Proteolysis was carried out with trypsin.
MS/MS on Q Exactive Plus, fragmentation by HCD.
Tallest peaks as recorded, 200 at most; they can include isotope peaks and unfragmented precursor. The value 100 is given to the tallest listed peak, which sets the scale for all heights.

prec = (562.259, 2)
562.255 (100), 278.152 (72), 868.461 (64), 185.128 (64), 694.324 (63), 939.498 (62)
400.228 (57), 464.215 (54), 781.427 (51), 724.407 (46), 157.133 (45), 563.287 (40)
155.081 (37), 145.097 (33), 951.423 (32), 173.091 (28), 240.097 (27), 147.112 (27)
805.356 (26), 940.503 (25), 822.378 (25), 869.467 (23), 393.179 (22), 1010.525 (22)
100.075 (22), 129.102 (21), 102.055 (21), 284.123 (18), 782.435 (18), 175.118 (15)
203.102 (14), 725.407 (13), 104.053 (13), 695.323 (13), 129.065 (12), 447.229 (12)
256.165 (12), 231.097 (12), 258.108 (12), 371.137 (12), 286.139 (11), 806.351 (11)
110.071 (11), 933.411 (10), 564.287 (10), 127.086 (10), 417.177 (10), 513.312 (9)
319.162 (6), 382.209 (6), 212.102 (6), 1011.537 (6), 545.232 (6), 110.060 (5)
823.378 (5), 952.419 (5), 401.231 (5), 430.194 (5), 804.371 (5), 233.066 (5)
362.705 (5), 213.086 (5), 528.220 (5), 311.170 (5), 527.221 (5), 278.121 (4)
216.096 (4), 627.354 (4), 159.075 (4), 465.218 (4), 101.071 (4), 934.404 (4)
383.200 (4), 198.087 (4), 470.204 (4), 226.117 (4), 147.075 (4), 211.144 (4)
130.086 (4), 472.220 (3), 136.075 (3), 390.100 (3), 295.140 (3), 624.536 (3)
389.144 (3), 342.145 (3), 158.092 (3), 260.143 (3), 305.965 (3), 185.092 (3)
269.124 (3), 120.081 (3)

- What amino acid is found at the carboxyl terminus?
  Lysine, i.e. K.

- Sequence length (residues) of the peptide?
  10 residues.

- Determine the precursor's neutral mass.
  From (m/z − 1.00728) × 2 we get 1122.503 Da.

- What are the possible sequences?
  1) ATEQMVADMK (prob. 99%)

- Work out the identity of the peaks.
  562.255 precursor 2+
278.152 y2
694.324 y6
464.215 y4
155.081 b2-H2O
145.097 a2
951.423 y8
173.091 b2
147.112 y1
805.356 y7-NH3
822.378 y7
393.179 y3
129.102 y1-H2O
102.055 imm. E
284.123 b3-H2O
104.053 imm. M
695.323 y6 M+1
371.137 internal-EQM-H2O
286.139 internal-VAD
933.411 y8-H2O
417.177 internal-MVAD
823.378 y7 M+1
952.419 y8 M+1
430.194 b4
804.371 y7-H2O
465.218 y4 M+1
101.071 imm. Q
130.086 y1-NH3
389.144 internal-EQM
260.143 y2-H2O

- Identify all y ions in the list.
  y1, y2, y3, y4, y6, y7 and y8.

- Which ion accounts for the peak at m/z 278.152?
  m/z 278.152 corresponds to y2, i.e. the last 2 residues (MK), charge 1+.

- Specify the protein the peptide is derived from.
  Iron(III) ABC transporter, periplasmic iron-compound-binding protein (VC_A0227, Q9KMU2), residues 318 to 327.

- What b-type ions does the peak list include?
  b2 and b4.